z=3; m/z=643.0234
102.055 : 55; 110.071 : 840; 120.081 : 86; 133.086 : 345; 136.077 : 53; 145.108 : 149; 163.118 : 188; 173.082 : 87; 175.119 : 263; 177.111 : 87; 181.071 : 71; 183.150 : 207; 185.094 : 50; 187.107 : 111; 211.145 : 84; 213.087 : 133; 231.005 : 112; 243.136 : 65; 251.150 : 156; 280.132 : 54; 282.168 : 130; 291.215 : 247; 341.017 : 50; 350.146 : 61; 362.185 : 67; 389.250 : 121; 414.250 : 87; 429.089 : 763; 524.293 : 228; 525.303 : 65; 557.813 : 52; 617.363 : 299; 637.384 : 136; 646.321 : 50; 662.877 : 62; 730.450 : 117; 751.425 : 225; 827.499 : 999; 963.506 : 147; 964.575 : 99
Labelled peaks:
- 175.119: y(1)
- 389.250: y(3)
- 617.363: y(5)
- 730.450: y(6)
- 827.499: y(7)
- 414.250: y(7)++
- 964.575: y(8)
- 282.168: b(1)
- 524.293: b(3)
- 637.384: b(4)
- 751.425: b(5)
- 963.506: b(7)
- 183.150: internal-PI-CO
- 185.094: internal-PD-CO
- 211.145: internal-PI
- 213.087: internal-PD
- 243.136: internal-LE
- 350.146: internal-PDH
- 102.055: immonium E
- 110.071: immonium H
Putative IDs: {"[iTRAQ4plex]-HLEINPDHPIVETLR": "99%"}
Calculated mass: 1926.0445 Da
Error: +2.0 ppm
From protein: Heat shock protein HSP 90-beta (HSP90AB1, P08238)
Stretches of unproven order: L2-E3, P6-D7, V11-E12, T13-L14

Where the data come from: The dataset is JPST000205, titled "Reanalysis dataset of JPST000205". The sample originates from Homo sapiens. Quantitative proteomics comparing a metastatic clone of the colorectal cancer cell line HCT116 with its non-metastatic parent clone. Samples were iTRAQ 4-plex labelled (metastatic: 116/117. Conditions of this sample: strain: HCT116; material: cells; health: colorectal cancer; itraq mix: metastatic clone (116, 117) vs non-metastatic parent clone (114, 115). Digestion of the proteins employed trypsin. Instrument for these spectra: LTQ Orbitrap Velos.